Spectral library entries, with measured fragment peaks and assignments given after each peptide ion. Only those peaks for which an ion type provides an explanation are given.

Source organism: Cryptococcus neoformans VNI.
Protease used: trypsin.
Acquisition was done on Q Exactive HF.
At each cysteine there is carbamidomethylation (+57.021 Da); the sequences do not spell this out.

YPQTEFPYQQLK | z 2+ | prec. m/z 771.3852
BEGIN PEAKS
m/z 70.066: 60 "immonium P";
m/z 84.045: 24 "immonium E-H2O";
m/z 84.081: 13 "immonium K-NH3";
m/z 86.097: 100 "immonium L/I";
m/z 101.071: 79 "immonium Q";
m/z 102.055: 12 "immonium E";
m/z 120.081: 46 "immonium F";
m/z 129.102: 37 "y_1-H2O";
m/z 130.086: 15 "y_1-NH3";
m/z 136.075: 24 "immonium Y";
m/z 147.112: 44 "y_1";
m/z 233.128: 46 "a_2";
m/z 260.195: 18 "y_2";
m/z 261.122: 33 "b_2";
m/z 327.166: 14 "internal PQT";
m/z 388.253: 16 "y_3";
m/z 389.181: 33 "b_3";
m/z 456.207: 11 "internal PQTE";
m/z 490.228: 15 "b_4";
m/z 619.270: 22 "b_5";
m/z 689.849: 23 "y_11²⁺";
m/z 776.430: 32 "y_6"
END PEAKS
Assignment confidence: 0.99

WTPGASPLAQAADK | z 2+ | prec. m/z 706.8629
BEGIN PEAKS
m/z 70.066: 14 "immonium P";
m/z 74.061: 3 "immonium T";
m/z 84.081: 4 "immonium K-NH3";
m/z 86.097: 12 "immonium L/I";
m/z 101.071: 2 "immonium Q";
m/z 129.102: 9 "y_1-H2O";
m/z 130.087: 3 "y_1-NH3";
m/z 147.113: 9 "y_1";
m/z 155.082: 5 "internal PG";
m/z 159.092: 12 "immonium W";
m/z 183.149: 3 "internal PL-CO";
m/z 211.144: 2 "internal PL";
m/z 226.118: 9 "internal PGA";
m/z 260.139: 15 "a_2";
m/z 262.140: 3 "y_2";
m/z 270.124: 2 "b_2-H2O";
m/z 282.181: 3 "internal PLA";
m/z 288.134: 31 "b_2";
m/z 313.150: 12 "internal PGAS";
m/z 404.214: 2 "y_4";
m/z 532.273: 2 "y_5";
m/z 554.294: 2 "y_12-H2O²⁺";
m/z 563.298: 100 "y_12²⁺";
m/z 603.308: 2 "y_6";
m/z 613.822: 3 "y_13²⁺";
m/z 697.857: 3 "precursor-H2O²⁺";
m/z 813.447: 5 "y_8"
END PEAKS
Assignment confidence: 0.99